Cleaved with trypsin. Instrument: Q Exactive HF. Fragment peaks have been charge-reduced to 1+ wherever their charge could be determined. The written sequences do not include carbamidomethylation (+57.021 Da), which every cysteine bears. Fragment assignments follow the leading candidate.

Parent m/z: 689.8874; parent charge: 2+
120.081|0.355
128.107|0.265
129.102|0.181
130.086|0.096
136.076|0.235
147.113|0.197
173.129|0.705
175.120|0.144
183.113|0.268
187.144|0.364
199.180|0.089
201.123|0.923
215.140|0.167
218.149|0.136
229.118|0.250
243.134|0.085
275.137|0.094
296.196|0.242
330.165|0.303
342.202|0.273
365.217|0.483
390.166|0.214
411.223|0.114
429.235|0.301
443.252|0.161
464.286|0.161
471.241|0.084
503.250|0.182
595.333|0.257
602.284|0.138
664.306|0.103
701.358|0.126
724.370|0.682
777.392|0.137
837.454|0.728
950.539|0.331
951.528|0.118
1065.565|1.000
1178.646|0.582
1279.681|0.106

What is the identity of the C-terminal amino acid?
Lysine, K.

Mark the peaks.
  147.113 y1
  218.149 y2
  365.217 y3
  464.286 y4
  595.333 y5
  724.370 y6
  837.454 y7
  950.539 y8
  1065.565 y9
  1178.646 y10
  201.123 b2
  429.235 b4
  129.102 y1-H2O
  130.086 y1-NH3
  183.113 b2-H2O
  296.196 b3-H2O
  411.223 b4-H2O
  173.129 a2
  187.144 int TI-CO
  215.140 int TI
  229.118 int ID
  243.134 int IE
  330.165 int TID
  342.202 int IDL
  443.252 int TIDL
  471.241 int DLIE
  120.081 F immonium

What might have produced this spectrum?
VTIDLIEMVFAK
Estimated probability: 0.99

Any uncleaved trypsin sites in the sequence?
No missed cleavages.

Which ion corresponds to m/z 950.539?
m/z 950.539 is assigned as y8, that is, the last 8 residues (LIEMVFAK), charge 1+.

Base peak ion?
That peak, m/z 1065.565, is y9: the last 9 residues (DLIEMVFAK), charge 1+.

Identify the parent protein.
Phosphoenolpyruvate carboxylase 3 (PPC3, Q84VW9), residues 821 to 832; it is shared, with other genes numbering 3.